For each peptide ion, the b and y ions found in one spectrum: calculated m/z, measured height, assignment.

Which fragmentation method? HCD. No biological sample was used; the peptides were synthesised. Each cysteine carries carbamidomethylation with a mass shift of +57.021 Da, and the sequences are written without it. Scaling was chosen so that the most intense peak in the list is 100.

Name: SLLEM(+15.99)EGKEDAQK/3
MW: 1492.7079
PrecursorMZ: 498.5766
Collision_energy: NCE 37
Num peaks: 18
147.113 93 y1
201.123 100 b2
275.171 17 y2
314.207 4 b3
346.208 51 y3
359.690 3 y6 2+
388.201 12 y7 2+
452.726 4 b8 2+
461.235 26 y4
526.240 41 y9 2+
590.285 37 b5
590.761 27 y10 2+
647.303 33 y11 2+
718.373 17 y6
775.394 61 y7
904.444 43 b8
1051.472 20 y9
1180.515 4 y10

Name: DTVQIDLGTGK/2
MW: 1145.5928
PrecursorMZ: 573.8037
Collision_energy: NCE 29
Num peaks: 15
147.113 1 y1
204.134 10 y2
217.082 37 b2
305.182 8 y3
316.150 10 b3
362.203 23 y4
416.232 5 y8 2+
444.209 13 b4
465.766 11 y9 2+
475.287 26 y5
557.293 3 b5
590.314 56 y6
703.398 96 y7
831.457 100 y8
930.525 31 y9

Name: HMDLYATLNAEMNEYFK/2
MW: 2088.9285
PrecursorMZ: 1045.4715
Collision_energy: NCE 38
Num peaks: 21
147.113 35 y1
269.107 96 b2
294.181 43 y2
384.134 100 b3
457.245 21 y3
497.218 55 b4
530.250 5 b9 2+
565.769 16 b10 2+
586.287 16 y4
660.281 34 b5
700.330 19 y5
731.318 31 b6
831.371 25 y6
832.366 30 b7
945.450 15 b8
960.413 15 y7
1031.450 11 y8
1059.493 10 b9
1130.530 10 b10
1145.493 5 y9
1259.573 9 b11

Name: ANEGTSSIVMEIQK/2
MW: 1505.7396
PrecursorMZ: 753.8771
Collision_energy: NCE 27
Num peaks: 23
147.113 20 y1
186.087 61 b2
275.171 24 y2
315.130 28 b3
372.151 8 b4
388.255 30 y3
473.199 10 b5
517.298 36 y4
560.231 4 b6
648.339 69 y5
661.337 9 y12 2+
718.359 7 y13 2+
747.407 97 y6
859.416 4 b9
860.491 42 y7
947.523 58 y8
1034.555 100 y9
1119.499 3 b11
1135.603 37 y10
1192.624 82 y11
1232.583 4 b12
1321.667 28 y12
1360.641 2 b13

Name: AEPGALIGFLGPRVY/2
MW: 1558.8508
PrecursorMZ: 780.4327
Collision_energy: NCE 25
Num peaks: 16
201.087 6 b2
426.198 4 b5
534.303 6 y4
539.282 7 b6
591.325 11 y5
652.366 7 b7
680.393 100 y13 2+
689.896 1 b14 2+
704.409 3 y6
709.388 1 b8
851.477 2 y7
856.456 1 b9
908.499 9 y8
969.540 2 b10
1021.583 5 y9
1134.667 3 y10

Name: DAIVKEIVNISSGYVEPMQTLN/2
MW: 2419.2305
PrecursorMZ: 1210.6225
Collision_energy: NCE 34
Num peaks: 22
133.061 19 y1
187.071 6 b2
246.145 11 y2
300.155 50 b3
347.193 7 y3
399.224 30 b4
475.251 19 y4
591.840 2 b11 2+
606.292 4 y5
656.361 46 b6
703.344 100 y6
769.445 32 b7
832.387 15 y7
868.514 21 b8
931.455 3 y8
982.557 10 b9
1095.641 15 b10
1151.540 1 y10
1182.673 3 b11
1325.604 1 y12
1326.726 3 b13
1489.790 1 b14